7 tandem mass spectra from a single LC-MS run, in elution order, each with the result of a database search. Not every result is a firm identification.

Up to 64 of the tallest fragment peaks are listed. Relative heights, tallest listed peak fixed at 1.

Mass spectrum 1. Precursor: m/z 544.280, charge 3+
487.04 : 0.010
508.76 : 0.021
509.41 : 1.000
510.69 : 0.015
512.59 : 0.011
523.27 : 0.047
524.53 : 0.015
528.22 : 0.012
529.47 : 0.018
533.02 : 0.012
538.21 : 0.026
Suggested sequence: [TMT6plex]-EVQAEQPSSSSPR
Confidence: weak
Fragment assignments: y10^2 (523.27)

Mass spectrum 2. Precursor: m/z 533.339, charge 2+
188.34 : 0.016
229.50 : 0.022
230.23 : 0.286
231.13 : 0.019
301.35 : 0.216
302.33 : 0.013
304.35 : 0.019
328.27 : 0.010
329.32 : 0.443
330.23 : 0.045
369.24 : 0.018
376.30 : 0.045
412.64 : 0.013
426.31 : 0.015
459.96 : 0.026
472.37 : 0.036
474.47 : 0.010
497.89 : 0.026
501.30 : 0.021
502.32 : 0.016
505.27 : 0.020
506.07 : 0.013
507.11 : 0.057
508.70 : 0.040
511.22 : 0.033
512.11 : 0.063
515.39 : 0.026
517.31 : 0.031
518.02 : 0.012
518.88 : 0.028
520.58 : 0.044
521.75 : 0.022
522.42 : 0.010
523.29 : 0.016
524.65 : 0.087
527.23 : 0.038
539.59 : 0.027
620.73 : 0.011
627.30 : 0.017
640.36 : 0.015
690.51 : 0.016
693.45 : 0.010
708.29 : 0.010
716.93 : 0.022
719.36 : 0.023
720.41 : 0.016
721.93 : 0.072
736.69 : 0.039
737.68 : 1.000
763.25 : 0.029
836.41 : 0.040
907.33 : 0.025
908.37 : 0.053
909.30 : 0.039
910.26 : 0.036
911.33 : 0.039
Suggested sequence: unidentified

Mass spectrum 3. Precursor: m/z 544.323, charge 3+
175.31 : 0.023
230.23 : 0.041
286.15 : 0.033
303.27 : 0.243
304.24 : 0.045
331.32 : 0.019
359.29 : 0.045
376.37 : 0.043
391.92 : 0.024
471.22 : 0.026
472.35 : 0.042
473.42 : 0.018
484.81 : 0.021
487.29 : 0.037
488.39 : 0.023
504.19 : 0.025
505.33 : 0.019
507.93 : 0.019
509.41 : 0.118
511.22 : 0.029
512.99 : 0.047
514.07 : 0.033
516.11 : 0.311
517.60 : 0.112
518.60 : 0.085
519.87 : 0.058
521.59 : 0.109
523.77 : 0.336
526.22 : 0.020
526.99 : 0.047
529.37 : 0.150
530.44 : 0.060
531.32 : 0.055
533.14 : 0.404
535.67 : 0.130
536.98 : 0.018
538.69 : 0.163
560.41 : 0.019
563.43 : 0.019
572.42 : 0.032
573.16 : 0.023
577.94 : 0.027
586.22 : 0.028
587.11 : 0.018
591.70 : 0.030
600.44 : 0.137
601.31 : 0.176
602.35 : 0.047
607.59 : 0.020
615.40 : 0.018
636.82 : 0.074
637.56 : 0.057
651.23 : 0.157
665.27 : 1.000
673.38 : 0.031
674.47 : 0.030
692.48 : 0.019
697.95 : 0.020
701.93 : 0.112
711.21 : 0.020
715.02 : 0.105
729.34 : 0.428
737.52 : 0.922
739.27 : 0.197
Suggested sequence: [TMT6plex]-ELELQK[TMT6plex]EQR
Confidence: very weak
Also possible: [TMT6plex]-EIEQQIK[TMT6plex]ER (very weak)
More than one peptide fits the precursor and some of the fragments.
Fragment assignments for the first candidate: b7^2 (665.27); b8^2 (729.34); y6^2 (516.11); y2 (303.27); b3 (601.31); precursor-18^3 (538.69); b6^2 (600.44); b3 13C (602.35); b1 (359.29); b2 (472.35); b2 13C (473.42)

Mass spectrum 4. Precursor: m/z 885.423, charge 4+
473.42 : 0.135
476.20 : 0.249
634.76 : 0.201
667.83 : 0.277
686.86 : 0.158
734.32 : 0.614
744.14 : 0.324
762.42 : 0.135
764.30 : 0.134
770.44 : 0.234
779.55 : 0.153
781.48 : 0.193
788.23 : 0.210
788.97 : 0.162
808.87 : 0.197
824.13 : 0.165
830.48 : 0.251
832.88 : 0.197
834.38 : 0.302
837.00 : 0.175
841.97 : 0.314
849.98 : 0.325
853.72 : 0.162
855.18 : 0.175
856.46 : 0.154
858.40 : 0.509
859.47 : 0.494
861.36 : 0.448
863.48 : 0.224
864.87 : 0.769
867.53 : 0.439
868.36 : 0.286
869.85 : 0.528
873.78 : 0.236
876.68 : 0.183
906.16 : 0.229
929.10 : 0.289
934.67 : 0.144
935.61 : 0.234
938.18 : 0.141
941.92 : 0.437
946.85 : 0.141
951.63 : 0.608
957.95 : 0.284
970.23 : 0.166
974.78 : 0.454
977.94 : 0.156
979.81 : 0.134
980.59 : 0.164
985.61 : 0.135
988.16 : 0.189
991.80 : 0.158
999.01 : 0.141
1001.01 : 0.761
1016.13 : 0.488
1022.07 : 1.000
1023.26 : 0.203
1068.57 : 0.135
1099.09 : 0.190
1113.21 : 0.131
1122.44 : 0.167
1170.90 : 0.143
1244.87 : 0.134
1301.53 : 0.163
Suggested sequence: [TMT6plex]-RRPDHPDFDASTLYVPEDFLNSC[Carbamidomethyl]TPGM[Oxidation]R
Confidence: weak
Fragment assignments: b24^3 (1022.07); b15^2 (1001.01); b13^2 (869.85); y16^2 (957.95); y4 (476.20); y13^2 (770.44); b27^3 (1122.44); b20^2 (1301.53); y8 (938.18); b11^2 (762.42); b19^2 (1244.87)

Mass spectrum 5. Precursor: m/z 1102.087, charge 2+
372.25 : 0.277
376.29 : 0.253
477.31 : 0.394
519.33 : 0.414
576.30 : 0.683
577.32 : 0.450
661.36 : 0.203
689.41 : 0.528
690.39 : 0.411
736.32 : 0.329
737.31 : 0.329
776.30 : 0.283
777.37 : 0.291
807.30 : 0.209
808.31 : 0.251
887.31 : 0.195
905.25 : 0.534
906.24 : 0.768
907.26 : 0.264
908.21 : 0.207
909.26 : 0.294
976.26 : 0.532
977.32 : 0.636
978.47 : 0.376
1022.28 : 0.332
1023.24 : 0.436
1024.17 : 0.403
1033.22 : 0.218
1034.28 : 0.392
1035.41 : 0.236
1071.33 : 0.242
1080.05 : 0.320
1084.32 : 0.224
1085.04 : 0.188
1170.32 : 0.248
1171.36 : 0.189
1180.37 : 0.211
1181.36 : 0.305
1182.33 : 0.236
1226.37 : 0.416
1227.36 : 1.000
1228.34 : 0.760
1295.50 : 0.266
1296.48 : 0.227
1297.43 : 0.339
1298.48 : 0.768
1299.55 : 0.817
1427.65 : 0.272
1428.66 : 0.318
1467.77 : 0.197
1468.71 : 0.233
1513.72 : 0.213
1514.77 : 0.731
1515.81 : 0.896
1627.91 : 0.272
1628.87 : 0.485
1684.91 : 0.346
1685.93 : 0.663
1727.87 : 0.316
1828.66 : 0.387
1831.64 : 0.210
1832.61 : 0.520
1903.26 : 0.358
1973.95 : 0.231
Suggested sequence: unassigned

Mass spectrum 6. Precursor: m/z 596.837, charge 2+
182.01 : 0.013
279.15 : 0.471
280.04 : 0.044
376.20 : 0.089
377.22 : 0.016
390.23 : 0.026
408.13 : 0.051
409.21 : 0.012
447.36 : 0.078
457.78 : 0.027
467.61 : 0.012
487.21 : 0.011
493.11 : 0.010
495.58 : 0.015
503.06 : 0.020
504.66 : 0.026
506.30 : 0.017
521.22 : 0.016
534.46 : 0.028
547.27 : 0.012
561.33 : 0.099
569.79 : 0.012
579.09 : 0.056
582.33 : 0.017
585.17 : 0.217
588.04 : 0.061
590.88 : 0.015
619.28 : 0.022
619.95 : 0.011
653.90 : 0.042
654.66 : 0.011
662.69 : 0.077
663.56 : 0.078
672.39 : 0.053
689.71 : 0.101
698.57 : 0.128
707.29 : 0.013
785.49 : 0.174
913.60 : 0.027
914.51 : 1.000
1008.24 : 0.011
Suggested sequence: unidentified

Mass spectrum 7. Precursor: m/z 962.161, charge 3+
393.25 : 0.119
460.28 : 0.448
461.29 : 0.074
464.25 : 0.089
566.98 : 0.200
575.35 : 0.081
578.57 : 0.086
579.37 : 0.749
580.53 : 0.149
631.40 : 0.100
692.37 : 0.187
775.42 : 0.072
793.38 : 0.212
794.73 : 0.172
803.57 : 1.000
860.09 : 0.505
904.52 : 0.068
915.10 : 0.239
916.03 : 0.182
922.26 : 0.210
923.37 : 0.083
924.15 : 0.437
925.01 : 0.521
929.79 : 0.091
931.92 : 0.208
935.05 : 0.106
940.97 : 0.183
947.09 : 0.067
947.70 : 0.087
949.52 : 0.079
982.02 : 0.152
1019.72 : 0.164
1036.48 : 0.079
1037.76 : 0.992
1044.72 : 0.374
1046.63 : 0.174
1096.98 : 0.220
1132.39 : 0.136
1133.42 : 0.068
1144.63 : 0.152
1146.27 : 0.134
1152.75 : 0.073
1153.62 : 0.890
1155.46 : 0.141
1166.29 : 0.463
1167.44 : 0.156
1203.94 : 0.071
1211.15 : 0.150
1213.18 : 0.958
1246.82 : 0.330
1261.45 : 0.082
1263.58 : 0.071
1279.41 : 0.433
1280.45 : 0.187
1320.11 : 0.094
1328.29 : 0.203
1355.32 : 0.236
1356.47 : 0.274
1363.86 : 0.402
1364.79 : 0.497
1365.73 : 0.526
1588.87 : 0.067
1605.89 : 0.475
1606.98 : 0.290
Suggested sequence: not identified

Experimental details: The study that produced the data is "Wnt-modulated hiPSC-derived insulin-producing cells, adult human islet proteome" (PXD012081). Species sampled: Homo sapiens. Proteins were subjected to digestion with trypsin. For these measurements the instrument was Orbitrap Fusion and fragmentation was done by CID. The fragment scans are low resolution (about ±0.5 m/z).